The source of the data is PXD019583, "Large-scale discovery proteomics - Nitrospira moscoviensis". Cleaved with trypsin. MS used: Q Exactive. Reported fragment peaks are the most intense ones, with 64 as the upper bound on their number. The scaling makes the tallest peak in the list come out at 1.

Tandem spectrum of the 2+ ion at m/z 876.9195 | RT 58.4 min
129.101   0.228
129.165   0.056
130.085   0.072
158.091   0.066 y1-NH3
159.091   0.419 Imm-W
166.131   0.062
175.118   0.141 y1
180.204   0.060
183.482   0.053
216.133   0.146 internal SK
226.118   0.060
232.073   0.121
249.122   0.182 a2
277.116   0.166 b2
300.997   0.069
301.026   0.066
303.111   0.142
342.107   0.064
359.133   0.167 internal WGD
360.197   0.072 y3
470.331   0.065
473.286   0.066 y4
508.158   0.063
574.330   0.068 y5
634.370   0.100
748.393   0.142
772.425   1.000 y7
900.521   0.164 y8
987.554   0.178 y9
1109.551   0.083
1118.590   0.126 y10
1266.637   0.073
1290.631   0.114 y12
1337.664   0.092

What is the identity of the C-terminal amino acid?
R, that is, arginine.

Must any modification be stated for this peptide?
Negative.

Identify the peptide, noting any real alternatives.
FEWGDMSKPTTLQGR (very strong)

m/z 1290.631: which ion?
m/z 1290.631 is y12: the last 12 residues (GDMSKPTTLQGR), charge 1+.

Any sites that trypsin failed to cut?
No site was missed.